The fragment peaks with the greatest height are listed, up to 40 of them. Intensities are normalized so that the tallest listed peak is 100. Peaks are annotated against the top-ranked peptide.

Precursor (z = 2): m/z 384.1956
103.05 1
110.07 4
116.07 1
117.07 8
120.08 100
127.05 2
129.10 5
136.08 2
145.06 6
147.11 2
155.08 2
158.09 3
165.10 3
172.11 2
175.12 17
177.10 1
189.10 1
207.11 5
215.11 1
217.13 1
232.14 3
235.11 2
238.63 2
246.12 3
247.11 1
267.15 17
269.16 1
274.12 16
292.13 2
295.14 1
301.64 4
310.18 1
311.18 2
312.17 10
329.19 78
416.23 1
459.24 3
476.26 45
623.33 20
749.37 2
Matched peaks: 117.07 [a2] | 120.08 [immonium F] | 127.05 [b2-H2O] | 145.06 [b2] | 155.08 [internal PG] | 158.09 [y1-NH3] | 175.12 [y1] | 207.11 [internal SF-CO] | 215.11 [y2-NH3] | 232.14 [y2] | 235.11 [internal SF] | 238.63 [y4++] | 267.15 [internal FF-CO] | 274.12 [b3-H2O] | 292.13 [b3] | 295.14 [internal FF] | 311.18 [y3-H2O] | 312.17 [y5++] | 329.19 [y3] | 459.24 [y4-NH3] | 476.26 [y4] | 623.33 [y5]
Proposed peptide: GSFFPGR (confidence 99%)
Modified residues: none
Theoretical neutral mass: 766.3762 Da
Precursor mass error: +0.6 ppm
Bond coverage: 5 of 6
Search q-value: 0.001
Observed mass: 766.377 Da
Stretches of unproven order: G1-S2

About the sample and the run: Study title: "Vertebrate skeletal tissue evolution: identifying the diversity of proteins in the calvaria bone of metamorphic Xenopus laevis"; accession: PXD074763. Species sampled: Xenopus laevis. Recorded for this sample: material: calvaria bone (frontoparietal); time: stage NF60 (metamorphic tadpole). Digest: trypsin. Run on Q Exactive HF-X. Fragments with a clear isotope pattern were recalculated as singly charged ions.